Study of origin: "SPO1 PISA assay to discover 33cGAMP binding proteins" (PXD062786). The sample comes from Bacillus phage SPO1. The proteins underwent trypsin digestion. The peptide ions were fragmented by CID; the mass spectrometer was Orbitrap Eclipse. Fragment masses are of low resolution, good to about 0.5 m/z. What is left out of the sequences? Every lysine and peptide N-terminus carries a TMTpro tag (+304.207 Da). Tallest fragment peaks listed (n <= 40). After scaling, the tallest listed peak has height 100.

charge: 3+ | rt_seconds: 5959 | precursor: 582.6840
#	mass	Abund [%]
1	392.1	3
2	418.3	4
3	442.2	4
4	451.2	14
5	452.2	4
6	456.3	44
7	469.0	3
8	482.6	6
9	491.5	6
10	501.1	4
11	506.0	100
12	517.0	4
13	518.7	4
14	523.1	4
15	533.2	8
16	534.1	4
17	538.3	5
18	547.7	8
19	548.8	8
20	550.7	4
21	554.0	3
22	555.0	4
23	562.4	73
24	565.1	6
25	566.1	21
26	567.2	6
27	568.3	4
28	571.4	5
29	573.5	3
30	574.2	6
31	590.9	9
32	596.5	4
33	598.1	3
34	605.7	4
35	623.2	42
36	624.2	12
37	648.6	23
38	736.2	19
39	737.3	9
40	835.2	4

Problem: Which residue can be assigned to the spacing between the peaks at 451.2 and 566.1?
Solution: The step is 114.9; aspartate (D) has residue mass 115.0 and matches it.

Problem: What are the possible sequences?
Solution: HIEVQVIGDK - high, 99%

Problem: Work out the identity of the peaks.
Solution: 418.3 (y5++), 442.2 (b1), 451.2 (y1), 452.2 (y1 iso1), 456.3 (b5++), 506.0 (b6++), 562.4 (b7++), 566.1 (y2), 567.2 (y2 iso1), 590.9 (b8++), 623.2 (y3), 624.2 (y3 iso1), 648.6 (b9++), 736.2 (y4), 737.3 (y4 iso1), 835.2 (y5)